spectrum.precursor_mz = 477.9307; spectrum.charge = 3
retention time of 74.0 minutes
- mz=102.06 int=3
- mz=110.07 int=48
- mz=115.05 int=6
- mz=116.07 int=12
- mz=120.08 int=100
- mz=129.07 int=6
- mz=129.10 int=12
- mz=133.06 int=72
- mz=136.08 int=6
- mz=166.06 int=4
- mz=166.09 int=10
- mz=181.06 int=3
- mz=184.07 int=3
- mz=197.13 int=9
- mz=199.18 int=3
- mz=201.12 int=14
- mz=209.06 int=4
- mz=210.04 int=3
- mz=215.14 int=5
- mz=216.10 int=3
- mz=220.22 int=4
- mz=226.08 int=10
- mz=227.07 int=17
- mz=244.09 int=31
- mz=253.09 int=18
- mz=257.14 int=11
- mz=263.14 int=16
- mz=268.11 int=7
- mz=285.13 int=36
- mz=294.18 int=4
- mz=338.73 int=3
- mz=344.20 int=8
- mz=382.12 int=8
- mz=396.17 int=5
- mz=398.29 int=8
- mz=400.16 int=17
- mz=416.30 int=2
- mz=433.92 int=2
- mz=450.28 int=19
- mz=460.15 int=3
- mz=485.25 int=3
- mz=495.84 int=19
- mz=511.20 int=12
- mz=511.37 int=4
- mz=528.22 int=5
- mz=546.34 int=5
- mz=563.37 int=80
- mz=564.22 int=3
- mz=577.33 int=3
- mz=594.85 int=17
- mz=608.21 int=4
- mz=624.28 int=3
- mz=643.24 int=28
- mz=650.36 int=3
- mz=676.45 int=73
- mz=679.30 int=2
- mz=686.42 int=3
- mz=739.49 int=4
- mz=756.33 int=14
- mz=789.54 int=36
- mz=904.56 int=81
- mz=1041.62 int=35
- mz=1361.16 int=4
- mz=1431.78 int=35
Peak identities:
| m/z | ion |
|---|---|
| 166.09 | y1 +F |
| 294.18 | y2 +K |
| 450.28 | y3 +R |
| 563.37 | y4 +I |
| 676.45 | y5 +L |
| 338.73 | y5++ |
| 789.54 | y6 +I |
| 904.56 | y7 +D |
| 1041.62 | y8 +H |
| 594.85 | y9++ +F |
| 244.09 | b2 +DQ |
| 528.22 | b4 +FH |
| 643.24 | b5 +D |
| 756.33 | b6 +I |
| 546.34 | y4-NH3 |
| 650.36 | y10-NH3++ |
| 226.08 | b2-H2O |
| 227.07 | b2-NH3 |
| 511.20 | b4-NH3 |
| 216.10 | a2 |
| 1431.78 | precursor |
| 253.09 | HD internal |
| 257.14 | FH-CO internal |
| 285.13 | FH internal |
| 398.29 | IRK internal |
| 400.16 | FHD internal |
| 511.37 | LIRK internal |
| 110.07 | imm H |
| 120.08 | imm F |
First choice: DQFHDILIRKF [firm, 99%]
Mods: none
Elemental formula: C67H102N18O17
Calculated mass: 1430.7670 Da
Bond coverage: 9 of 10
Observed mass: 1430.770 Da

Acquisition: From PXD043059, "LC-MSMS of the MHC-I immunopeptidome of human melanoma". The material is from Homo sapiens. Recorded for this sample: extract: MHC class I immunoprecipitated peptides. Enzyme: none (no digestion step). The instrument was orbitrap.